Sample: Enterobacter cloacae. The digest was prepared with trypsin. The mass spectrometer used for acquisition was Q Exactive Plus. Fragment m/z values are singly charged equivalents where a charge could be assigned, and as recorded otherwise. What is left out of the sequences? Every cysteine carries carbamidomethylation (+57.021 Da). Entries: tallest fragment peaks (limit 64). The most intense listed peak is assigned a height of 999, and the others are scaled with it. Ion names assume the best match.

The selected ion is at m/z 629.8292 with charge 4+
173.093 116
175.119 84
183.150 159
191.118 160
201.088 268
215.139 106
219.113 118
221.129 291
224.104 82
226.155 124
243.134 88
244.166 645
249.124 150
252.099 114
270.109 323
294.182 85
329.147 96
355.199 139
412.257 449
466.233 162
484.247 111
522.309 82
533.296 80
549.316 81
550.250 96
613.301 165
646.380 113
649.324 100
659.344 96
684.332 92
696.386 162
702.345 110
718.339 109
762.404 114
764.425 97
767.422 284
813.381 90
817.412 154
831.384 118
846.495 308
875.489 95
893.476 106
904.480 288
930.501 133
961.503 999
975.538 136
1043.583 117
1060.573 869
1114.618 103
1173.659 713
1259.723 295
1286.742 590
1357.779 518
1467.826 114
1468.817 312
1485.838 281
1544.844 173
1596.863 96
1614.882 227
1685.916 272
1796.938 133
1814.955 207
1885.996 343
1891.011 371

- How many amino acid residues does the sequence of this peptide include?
  A total of 24 residues.

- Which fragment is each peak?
  internal AE-CO (173.093); internal FA-CO (191.118); internal AE (201.088); internal LT (215.139); internal FA (219.113); internal TF-CO (221.129); y2-H2O (226.155); y2 (244.166); internal TF (249.124); b3-H2O (252.099); b3 (270.109); internal AEQ (329.147); y4 (412.257); b5-H2O (466.233); b5 (484.247); y5 (549.316); b6-H2O (613.301); internal PLTFAE (659.344); b7-H2O (684.332); y6 (696.386); b7 (702.345); y7 (767.422); b8-H2O (813.381); b8 (831.384); y8 (904.480); y9 (961.503); y10 (1060.573); y11 (1173.659); y12 (1286.742); y13 (1357.779); y14-NH3 (1468.817); y14 (1485.838); y15-H2O (1596.863); y15 (1614.882); y16 (1685.916); y17-H2O (1796.938); y17 (1814.955); y18 (1885.996)

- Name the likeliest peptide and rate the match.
  - DGPLTFAEAEQALLVGHAFHPAPK (confident)

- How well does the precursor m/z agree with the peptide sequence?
  The expected m/z is 629.8288, making the error +0.7 ppm.

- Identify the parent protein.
  IucA/IucC family siderophore biosynthesis protein (HWQ14_13225, A0A7H8UF54), residues 137 to 160.